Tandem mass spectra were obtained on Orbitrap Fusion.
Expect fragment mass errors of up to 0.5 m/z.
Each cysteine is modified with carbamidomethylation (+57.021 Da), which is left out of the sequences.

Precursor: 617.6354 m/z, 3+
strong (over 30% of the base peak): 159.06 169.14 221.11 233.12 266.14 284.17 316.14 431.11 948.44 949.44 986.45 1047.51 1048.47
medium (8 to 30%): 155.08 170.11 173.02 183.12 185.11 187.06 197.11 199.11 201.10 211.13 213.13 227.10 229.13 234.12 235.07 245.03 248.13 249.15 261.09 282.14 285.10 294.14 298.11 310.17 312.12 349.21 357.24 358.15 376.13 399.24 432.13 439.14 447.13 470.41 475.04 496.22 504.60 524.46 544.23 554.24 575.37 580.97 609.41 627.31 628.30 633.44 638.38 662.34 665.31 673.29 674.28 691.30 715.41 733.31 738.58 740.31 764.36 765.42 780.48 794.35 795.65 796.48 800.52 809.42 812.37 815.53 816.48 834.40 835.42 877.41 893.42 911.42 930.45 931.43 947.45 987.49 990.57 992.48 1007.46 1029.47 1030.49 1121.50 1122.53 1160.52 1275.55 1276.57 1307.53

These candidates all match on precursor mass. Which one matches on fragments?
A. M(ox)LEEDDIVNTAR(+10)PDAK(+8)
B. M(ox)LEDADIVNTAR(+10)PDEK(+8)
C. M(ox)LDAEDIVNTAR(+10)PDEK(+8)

Candidate C, M(ox)LDAEDIVNTAR(+10)PDEK(+8). Count of matched b and y ions: 4 for A, 20 for B and 22 for C.

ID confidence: 99%
Peaks accounted for: 948.44 y8, 233.12 a2, 1047.51 y9, 949.44 y8 M+1, 266.14 y2-H2O, 284.17 y2, 1048.47 y9 M+1, 834.40 y7, 261.09 b2, 155.08 y1, 733.31 y6, 496.22 y4, 524.46 y9^2, 376.13 b3, 580.97 y10^2, 835.42 y7 M+1, 1275.55 y11, 1160.52 y10, 447.13 b4, 738.58 y13^2, 662.34 y5, 638.38 y11^2, 691.30 b6, 399.24 y3